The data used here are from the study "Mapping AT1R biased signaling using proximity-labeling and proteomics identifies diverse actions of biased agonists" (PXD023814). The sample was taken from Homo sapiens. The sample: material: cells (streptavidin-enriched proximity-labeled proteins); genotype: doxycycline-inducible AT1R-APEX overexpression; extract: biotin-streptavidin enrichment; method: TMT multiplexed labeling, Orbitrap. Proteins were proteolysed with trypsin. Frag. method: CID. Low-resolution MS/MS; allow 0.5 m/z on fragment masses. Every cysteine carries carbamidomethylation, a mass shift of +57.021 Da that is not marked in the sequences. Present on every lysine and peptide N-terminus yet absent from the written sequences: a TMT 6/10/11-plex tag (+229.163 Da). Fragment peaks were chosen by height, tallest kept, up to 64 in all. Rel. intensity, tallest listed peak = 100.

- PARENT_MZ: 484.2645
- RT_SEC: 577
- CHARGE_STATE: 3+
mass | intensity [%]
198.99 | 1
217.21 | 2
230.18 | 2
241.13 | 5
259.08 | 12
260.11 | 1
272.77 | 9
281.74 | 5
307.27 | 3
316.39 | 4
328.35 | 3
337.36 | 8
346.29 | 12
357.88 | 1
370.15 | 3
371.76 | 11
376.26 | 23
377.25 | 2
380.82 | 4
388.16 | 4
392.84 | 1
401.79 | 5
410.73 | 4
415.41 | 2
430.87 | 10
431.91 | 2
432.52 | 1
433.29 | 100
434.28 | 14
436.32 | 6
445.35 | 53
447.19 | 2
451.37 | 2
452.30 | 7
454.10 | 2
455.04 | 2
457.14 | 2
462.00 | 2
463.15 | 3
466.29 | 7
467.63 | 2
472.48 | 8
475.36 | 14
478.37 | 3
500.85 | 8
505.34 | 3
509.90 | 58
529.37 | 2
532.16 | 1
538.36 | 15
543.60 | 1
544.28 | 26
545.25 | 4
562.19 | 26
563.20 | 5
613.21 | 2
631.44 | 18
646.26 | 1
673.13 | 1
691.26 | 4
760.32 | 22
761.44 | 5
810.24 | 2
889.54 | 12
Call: SQVSEEEGK
Assignment confidence: secure
Runners-up: n/a
Elemental formula: C55[13C]8H105N13[15N]2O23; Monoisotopic mass: 1449.7717 Da; Precursor error: -0.0 ppm; Intensity explained: 75%; Bonds covered: 6 of 8; Taxon: Homo sapiens; Neutral mass: 1449.772 Da
Assigned peaks: 376.26 = y1+, 433.29 = y2+, 217.21 = y2++, 562.19 = y3+, 281.74 = y3++, 691.26 = y4+, 346.29 = y4++, 410.73 = y5++, 544.28 = b3+, 631.44 = b4+, 316.39 = b4++, 760.32 = b5+, 380.82 = b5++, 889.54 = b6+, 509.90 = b7++, 538.36 = b8++, 371.76 = b5-H2O++, 272.77 = b3++ or y3-H2O++, 445.35 = b2+ or b6++, 377.25 = y1+ iso1, 434.28 = y2+ iso1, 545.25 = b3+ iso1, 563.20 = y3+ iso1, 761.44 = b5+ iso1